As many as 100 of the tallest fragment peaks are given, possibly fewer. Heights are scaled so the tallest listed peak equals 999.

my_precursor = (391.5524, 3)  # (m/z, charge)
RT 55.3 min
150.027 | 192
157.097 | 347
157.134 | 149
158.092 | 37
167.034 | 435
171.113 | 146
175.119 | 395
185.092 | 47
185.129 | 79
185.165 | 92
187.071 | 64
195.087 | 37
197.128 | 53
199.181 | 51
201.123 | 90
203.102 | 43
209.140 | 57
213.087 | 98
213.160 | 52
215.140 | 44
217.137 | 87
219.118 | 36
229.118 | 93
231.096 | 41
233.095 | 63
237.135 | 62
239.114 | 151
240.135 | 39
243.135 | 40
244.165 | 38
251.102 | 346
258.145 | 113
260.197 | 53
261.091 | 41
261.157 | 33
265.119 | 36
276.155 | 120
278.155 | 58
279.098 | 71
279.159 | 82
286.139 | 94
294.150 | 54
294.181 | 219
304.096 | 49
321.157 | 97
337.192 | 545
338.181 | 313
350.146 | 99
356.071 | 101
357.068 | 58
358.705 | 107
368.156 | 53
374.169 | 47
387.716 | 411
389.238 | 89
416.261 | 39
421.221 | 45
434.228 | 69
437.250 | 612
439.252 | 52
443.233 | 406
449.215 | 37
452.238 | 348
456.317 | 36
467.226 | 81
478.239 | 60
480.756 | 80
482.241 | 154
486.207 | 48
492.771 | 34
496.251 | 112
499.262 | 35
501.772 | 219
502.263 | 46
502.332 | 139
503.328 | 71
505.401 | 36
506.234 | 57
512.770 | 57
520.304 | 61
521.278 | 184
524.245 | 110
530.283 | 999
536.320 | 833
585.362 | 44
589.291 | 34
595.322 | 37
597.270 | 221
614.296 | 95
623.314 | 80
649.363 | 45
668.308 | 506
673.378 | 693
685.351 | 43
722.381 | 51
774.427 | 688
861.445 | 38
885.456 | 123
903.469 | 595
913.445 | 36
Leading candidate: LGVETHVVYR (firm)
Mods: none | Mass error: +0.4 ppm | Matched intensity: 61% | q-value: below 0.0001 | From protein: Glutamate synthase small subunit gltD (gltD, O67845) | Position in protein: 313-322 | Taxon: Aquifex aeolicus | Residues the ladder does not order: none
Fragment ions: int(GV) at 157.097, y1-NH3 at 158.092, b2 at 171.113, y1 at 175.119, int(VE-CO) at 201.123, int(ET-CO) at 203.102, int(HV-CO) at 209.140, int(ET-H2O) at 213.087, int(VE) at 229.118, int(ET) at 231.096, int(HV) at 237.135, int(TH) at 239.114, int(GVE) at 286.139, y2-NH3 at 321.157, y5^2 at 337.192, y2 at 338.181, int(ETH-H2O) at 350.146, int(ETH) at 368.156, y6^2 at 387.716, y3 at 437.250, y7-H2O^2 at 443.233, y7^2 at 452.238, int(VETH) at 467.226, y8-H2O^2 at 492.771, y8^2 at 501.772, y9-H2O^2 at 521.278, y9^2 at 530.283, y4 at 536.320, y5 at 673.378, y6 at 774.427, y7-H2O at 885.456, y7 at 903.469

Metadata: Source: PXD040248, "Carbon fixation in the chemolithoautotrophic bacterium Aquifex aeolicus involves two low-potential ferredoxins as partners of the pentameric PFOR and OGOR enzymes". Organism: Aquifex aeolicus. Experimental condition: strain: VF5; material: cells; medium: SME mineral medium with thiosulfate under H2/CO2; time: late exponential phase; extract: total protein extract (5% SDS), S-Trap digestion. The proteins were cleaved with trypsin. How were the spectra acquired? On Q Exactive, using HCD.